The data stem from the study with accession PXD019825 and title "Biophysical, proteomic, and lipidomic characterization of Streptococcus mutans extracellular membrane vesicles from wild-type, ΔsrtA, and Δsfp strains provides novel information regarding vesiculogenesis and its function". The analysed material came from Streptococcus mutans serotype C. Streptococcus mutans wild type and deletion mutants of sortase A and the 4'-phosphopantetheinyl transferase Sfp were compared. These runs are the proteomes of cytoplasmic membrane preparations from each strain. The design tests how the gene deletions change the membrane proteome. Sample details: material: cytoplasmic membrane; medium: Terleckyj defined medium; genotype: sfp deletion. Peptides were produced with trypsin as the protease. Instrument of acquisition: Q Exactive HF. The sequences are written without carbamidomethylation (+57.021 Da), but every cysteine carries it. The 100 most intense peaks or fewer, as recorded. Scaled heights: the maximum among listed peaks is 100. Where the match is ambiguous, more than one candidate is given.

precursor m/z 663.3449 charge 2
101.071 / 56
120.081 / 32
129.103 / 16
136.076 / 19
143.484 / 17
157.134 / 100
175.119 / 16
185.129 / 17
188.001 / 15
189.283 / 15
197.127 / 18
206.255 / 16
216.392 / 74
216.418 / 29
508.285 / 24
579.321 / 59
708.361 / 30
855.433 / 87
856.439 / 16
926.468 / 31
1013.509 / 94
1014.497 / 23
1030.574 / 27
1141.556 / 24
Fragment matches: y1 +R = 175.12, y4 +GYL = 508.29, y5 +A = 579.32, y6 +E = 708.36, y7 +F = 855.43, y8 +A = 926.47, y9 +S = 1013.51, y10 +Q = 1141.56, b2 +AI = 185.13, a2 = 157.13, immonium Q = 101.07, immonium F = 120.08, immonium Y = 136.08, y7 13C = 856.44
Rank 1: AIQSAFEAGYLR (confidence 0.99)
Elemental formula: C60H92N16O18
Monoisotopic mass: 1324.6776 Da
Intensity explained: 71%
Cleavages seen: 8 of 11
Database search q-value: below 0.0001
Protein: ATP-dependent DNA helicase RecG (recG, Q8DSF5)
Order taken from the database: A1-I2, G9-L11